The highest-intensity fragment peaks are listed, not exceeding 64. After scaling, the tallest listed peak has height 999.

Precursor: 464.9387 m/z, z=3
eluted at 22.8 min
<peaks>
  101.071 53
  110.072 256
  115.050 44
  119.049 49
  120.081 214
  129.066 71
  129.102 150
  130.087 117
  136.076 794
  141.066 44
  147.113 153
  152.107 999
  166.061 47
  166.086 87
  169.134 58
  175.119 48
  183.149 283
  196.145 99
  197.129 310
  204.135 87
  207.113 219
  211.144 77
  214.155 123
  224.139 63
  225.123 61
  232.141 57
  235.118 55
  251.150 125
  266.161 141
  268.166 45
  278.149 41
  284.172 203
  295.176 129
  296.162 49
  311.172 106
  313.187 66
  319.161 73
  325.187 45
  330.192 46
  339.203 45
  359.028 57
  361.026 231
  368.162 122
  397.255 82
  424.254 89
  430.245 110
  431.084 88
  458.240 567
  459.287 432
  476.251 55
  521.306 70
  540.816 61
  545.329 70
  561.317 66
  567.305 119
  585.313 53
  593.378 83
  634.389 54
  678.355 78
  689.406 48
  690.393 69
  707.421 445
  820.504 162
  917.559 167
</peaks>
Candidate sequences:
- QLAYPINK(cr)LHK: 99%
Modified residues: crotonylation on K8
Calculated monoisotopic mass: 1391.7925 Da
Precursor error: +1.3 ppm
Intensity explained: 59%
Backbone bonds with an ion: 8 of 10
From protein: Small ribosomal subunit protein bS6 (rpsF, P0A4D1)
Observed mass: 1391.794 Da
Peak identities: 101.071: a1, 110.072: imm(H), 129.102: y1-H2O, 130.087: y1-NH3, 136.076: imm(Y), 147.113: y1, 183.149: int PI-CO, 211.144: int PI, 214.155: a2, 224.139: b2-H2O, 225.123: b2-NH3, 251.150: int LH, 266.161: y2-H2O, 284.172: y2, 295.176: b3-H2O, 296.162: b3-NH3, 311.172: int NK(cr), 313.187: b3, 325.187: int PIN, 397.255: y3, 424.254: int INK(cr), 458.240: b4-H2O, 459.287: y7^2+, 476.251: b4, 521.306: int PINK(cr), 540.816: y8^2+, 561.317: int NK(cr)LH, 593.378: y4, 634.389: int PINK(cr)L, 690.393: y5-NH3, 707.421: y5, 820.504: y6, 917.559: y7

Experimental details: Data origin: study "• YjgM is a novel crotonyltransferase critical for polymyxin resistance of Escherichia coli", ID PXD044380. This sample is of Escherichia coli origin. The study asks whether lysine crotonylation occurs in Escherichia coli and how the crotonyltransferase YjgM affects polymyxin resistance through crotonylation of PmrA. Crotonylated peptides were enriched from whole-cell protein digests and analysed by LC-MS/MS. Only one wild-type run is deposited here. Sample details: material: whole-cell protein; genotype: wild type; extract: crotonyl-lysine peptide enrichment. Protein cleavage by trypsin. Fragmentation was carried out by HCD, with Q Exactive as the instrument.